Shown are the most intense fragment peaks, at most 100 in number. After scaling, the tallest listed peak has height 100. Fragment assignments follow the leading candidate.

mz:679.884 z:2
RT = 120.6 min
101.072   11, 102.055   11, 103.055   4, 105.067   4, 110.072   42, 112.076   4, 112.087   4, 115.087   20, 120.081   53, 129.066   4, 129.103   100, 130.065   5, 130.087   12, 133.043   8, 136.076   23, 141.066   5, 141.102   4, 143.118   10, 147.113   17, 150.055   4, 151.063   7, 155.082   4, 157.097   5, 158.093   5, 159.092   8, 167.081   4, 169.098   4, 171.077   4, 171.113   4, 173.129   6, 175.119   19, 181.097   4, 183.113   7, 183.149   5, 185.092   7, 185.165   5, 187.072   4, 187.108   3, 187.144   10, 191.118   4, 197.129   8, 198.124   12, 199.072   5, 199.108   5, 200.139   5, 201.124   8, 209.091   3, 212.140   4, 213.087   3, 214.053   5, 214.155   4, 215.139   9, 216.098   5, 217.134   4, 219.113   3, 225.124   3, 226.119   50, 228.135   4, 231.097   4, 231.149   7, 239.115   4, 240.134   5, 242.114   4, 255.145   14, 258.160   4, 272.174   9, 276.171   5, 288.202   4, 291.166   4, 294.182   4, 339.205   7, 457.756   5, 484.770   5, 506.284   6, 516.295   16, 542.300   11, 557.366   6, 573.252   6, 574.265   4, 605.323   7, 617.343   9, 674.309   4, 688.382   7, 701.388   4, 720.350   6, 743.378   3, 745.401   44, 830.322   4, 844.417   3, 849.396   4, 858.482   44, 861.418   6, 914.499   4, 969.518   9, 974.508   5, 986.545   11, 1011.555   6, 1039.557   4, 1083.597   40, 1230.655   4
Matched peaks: [(175.119, "y1 +R"), (272.174, "y2 +P"), (516.295, "y4 +PF"), (617.343, "y5 +T"), (688.382, "y6 +A"), (745.401, "y7 +G"), (858.482, "y8 +L"), (986.545, "y9 +Q"), (1083.597, "y10 +P"), (542.300, "y10^2"), (1230.655, "y11 +F"), (276.171, "b2 +KF"), (158.093, "y1-NH3"), (255.145, "y2-NH3"), (969.518, "y9-NH3"), (484.770, "y9-H2O^2"), (258.160, "b2-H2O"), (339.205, "internal-PQL"), (101.072, "imm(Q)"), (112.087, "imm(R-NH3)"), (120.081, "imm(F)")]
ID: KFPQLGATPFPR (prob. 99%)
Bonds covered: 10 of 11
From protein: PML-RARA-regulated adapter molecule 1 (PRAM1, Q96QH2)
Location: 130-141
Taxon: Homo sapiens
Order taken from the database: P9-F10

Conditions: Species: Homo sapiens. Sample conditions: material: peripheral blood mononuclear cells; treatment: inflammatory stimulation; extract: cytoplasmic protein fraction; method: Q Exactive, shotgun LC-MS/MS. Proteins were cut into peptides with trypsin. MS2 fragmentation method: HCD.